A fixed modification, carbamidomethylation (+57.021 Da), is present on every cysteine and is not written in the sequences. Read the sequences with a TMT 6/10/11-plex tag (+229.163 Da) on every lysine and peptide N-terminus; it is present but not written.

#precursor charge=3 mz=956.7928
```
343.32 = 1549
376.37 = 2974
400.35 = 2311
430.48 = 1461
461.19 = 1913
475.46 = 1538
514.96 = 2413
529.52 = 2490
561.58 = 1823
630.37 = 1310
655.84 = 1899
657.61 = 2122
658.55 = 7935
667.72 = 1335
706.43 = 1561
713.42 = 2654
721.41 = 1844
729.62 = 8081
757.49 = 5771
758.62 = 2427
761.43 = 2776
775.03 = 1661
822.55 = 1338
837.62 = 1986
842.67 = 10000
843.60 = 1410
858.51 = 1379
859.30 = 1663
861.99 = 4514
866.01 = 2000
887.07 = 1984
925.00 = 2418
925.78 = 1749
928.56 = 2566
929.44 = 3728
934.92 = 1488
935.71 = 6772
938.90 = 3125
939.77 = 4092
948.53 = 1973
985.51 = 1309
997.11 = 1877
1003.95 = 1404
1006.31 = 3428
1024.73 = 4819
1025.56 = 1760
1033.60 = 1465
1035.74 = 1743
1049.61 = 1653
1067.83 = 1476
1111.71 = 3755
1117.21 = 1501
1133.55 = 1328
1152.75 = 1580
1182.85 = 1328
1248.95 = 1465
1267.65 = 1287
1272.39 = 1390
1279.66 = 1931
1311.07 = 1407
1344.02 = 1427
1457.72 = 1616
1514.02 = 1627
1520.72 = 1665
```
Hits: {"GVEIEGPLSAQTNWDIAHM[Oxidation]ISGFE, carrying a sodium ion in place of a proton (+21.982 Da) at an undetermined site": "90%"}
From protein: Proteasome subunit beta type-4 (Psmb4, P99026)
Location: 241-264
Protein's organism: Mus musculus
Measured neutral mass: 2867.357 Da
Matched peaks: 461.19 (y4); 721.41 (y6); 858.51 (y7); 929.44 (y8); 1457.72 (y12); 729.62 (y12++); 757.49 (b5); 1024.73 (b8); 1111.71 (b9); 1182.85 (b10); 706.43 (b12++); 1006.31 (b17++); 997.11 (b17-H2O++); 1267.65 (b22-H2O++); 758.62 (b5 isotope); 1025.56 (b8 isotope)

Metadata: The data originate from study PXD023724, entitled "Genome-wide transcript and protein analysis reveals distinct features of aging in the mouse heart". The material is from Mus musculus. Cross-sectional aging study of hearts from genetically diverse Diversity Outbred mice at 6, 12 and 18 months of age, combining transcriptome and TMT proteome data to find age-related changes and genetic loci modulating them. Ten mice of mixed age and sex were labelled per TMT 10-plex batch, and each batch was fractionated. Experimental condition: strain: Diversity Outbred; material: heart; mixed in run: 10 mice of ages 6, 12 and 18 months, both sexes. Protease: trypsin. These are CID spectra acquired on Orbitrap Fusion. Fragment m/z values are accurate only to about 0.5.